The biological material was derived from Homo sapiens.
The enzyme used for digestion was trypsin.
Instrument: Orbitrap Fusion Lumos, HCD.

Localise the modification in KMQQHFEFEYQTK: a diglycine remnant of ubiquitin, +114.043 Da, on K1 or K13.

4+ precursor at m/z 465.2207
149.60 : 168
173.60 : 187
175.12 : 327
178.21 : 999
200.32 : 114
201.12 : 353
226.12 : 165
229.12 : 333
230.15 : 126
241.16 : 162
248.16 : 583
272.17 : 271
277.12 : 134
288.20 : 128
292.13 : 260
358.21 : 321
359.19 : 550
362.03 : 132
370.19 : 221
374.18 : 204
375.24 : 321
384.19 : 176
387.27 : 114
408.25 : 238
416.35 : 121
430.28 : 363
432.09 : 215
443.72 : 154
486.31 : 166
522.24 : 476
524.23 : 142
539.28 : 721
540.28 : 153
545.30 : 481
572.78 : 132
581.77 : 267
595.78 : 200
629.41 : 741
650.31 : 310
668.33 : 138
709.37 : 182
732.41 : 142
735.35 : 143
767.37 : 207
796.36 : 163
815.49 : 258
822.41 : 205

Agreement with y2+ at 248.16, b7++ at 522.24 and y4+ at 539.28 is found for K1 but not for K13. Localized to K1: K(+114.04)MQQHFEFEYQTK.

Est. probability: 99%
Fragment assignments:
230.15,y2-H2O+
248.16,y2+
358.21,y3-H2O+
359.19,y3-NH3+
374.18,b2+
384.19,b5++
522.24,b7++
539.28,y4+
595.78,b8++
650.31,y5-H2O+
668.33,y5+
767.37,b5+